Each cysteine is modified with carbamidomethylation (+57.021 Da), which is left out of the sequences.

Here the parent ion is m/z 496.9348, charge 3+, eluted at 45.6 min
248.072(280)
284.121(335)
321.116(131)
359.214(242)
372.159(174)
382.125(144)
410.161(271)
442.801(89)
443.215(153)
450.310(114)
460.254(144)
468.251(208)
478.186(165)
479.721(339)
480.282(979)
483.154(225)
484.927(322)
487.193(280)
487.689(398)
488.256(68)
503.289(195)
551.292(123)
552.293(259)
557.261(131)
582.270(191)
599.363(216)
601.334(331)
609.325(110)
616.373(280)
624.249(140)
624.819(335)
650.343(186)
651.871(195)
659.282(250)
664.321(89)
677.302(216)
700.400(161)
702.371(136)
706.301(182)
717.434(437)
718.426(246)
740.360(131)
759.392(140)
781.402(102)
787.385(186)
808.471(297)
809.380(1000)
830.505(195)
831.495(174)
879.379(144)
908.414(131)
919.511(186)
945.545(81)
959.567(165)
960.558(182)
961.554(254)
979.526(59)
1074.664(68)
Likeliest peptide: DATEIEITLNNKK (99%)
Modifications: none; Elemental formula: C63H109N17O24; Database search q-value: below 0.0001; Species: Flavobacterium johnsoniae; Measured neutral mass: 1487.783 Da; Order not shown by the fragments: D1-A2, E4-I5, N10-K13
Interpreted peaks:
359.214 → y6^2+
480.282 → y8^2+
503.289 → y4
601.334 → y10^2+
616.373 → y5
651.871 → y11^2+
659.282 → b6
700.400 → y6-NH3
717.434 → y6
830.505 → y7
959.567 → y8

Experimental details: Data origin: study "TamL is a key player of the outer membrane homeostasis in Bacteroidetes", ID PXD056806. Species sampled: Flavobacterium johnsoniae. The sample: medium: CYE medium. Proteins were subjected to digestion with trypsin. Note that the instrument was timsTOF Pro.